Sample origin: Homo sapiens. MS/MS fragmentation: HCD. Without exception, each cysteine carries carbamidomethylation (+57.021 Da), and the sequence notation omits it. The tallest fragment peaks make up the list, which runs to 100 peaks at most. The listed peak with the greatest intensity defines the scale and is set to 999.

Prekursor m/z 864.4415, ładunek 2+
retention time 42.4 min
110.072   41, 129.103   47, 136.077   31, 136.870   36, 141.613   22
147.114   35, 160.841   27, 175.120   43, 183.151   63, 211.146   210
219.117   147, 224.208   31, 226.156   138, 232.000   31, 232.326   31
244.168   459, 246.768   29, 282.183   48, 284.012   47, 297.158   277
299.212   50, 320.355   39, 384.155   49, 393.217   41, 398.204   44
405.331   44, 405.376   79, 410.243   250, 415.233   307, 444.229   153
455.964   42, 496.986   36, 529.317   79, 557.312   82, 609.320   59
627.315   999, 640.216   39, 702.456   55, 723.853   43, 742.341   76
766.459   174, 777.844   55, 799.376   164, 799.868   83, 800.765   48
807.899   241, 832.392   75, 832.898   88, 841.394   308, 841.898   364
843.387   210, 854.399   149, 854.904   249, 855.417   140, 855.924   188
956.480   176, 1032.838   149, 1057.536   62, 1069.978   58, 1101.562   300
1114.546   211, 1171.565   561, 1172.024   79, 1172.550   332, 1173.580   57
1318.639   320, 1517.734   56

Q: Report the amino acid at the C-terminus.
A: K = lysine.

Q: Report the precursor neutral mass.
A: The calculation (m/z − 1.00728) × 2 returns 1726.868 Da.

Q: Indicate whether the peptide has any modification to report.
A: No modifications to list.

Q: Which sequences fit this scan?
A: LPAQFGGTLTDPDGNPK
Match confidence: 99%

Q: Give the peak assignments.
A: 129.103 -> y1-H2O, 147.114 -> y1, 183.151 -> a2, 211.146 -> b2, 226.156 -> y2-H2O, 244.168 -> y2, 282.183 -> b3, 297.158 -> int PAQ, 384.155 -> int PDGN, 393.217 -> b4-NH3, 398.204 -> y4-NH3, 410.243 -> b4, 415.233 -> y4, 444.229 -> int PAQF, 529.317 -> a5, 557.312 -> b5, 627.315 -> y6, 723.853 -> y14^2, 742.341 -> y7, 807.899 -> y16^2, 843.387 -> y8, 855.924 -> precursor-NH3^2, 956.480 -> y9, 1101.562 -> b11, 1114.546 -> y11, 1171.565 -> y12, 1318.639 -> y13, 1517.734 -> y15